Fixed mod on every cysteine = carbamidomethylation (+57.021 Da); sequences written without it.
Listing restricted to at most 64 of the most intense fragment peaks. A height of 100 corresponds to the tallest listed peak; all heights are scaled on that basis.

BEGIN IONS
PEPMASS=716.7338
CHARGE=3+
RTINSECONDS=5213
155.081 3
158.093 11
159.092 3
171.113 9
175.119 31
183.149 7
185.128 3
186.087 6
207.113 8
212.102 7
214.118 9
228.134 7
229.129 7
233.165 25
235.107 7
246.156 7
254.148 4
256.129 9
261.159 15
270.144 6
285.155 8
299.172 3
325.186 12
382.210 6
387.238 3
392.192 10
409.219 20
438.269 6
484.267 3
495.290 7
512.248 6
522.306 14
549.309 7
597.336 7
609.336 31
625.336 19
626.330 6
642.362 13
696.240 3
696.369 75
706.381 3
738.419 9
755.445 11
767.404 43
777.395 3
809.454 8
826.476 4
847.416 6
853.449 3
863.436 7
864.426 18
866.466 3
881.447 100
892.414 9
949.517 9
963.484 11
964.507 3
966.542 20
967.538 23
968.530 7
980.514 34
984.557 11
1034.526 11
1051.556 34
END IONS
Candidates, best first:
- IFGPLNLAGTIAVNASSLYAR - 0.99
Error: +2.6 ppm
Bond coverage: 15 of 20
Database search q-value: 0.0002
Residues whose order the peaks leave open: I1-F2, G3-N6, G9-T10
Peak labels:
881.447	y(8)
696.369	y(6)
767.404	y(7)
1051.556	y(10)
980.514	y(9)
175.119	y(1)
609.336	y(5)
233.165	a(2)
967.538	b(10)-H2O isotope
966.542	b(10)-H2O
409.219	y(3)
625.336	b(6)-NH3
864.426	y(8)-NH3
261.159	b(2)
522.306	y(4)
642.362	b(6)
325.186	PLN internal
984.557	b(10)
755.445	b(7)
963.484	y(9)-NH3
158.093	y(1)-NH3
1034.526	y(10)-NH3
392.192	y(3)-NH3
738.419	b(7)-NH3
171.113	AV internal
214.118	VN internal
285.155	AVN internal
207.113	YA-CO internal
809.454	b(8)-NH3
246.156	y(2)
229.129	y(2)-NH3
235.107	YA internal
863.436	y(8)-H2O
228.134	LN internal
438.269	PLNL internal
382.210	GPLN internal
186.087	NA internal
826.476	b(8)
299.172	NLA internal
185.128	LA internal
155.081	GP internal

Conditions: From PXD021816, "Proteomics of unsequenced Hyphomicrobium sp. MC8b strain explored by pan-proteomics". Taxonomy: Hyphomicrobium sp. MC8b. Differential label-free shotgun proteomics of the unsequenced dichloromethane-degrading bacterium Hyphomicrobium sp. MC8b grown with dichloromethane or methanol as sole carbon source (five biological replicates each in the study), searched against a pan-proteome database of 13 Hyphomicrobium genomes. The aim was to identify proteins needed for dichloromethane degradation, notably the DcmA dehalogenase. The sample: strain: MC8b; material: cells; medium: mineral minimal medium; time: exponential phase; genome: PRJEB40967. For digestion, trypsin was used. Acquisition instrument: Q Exactive HF.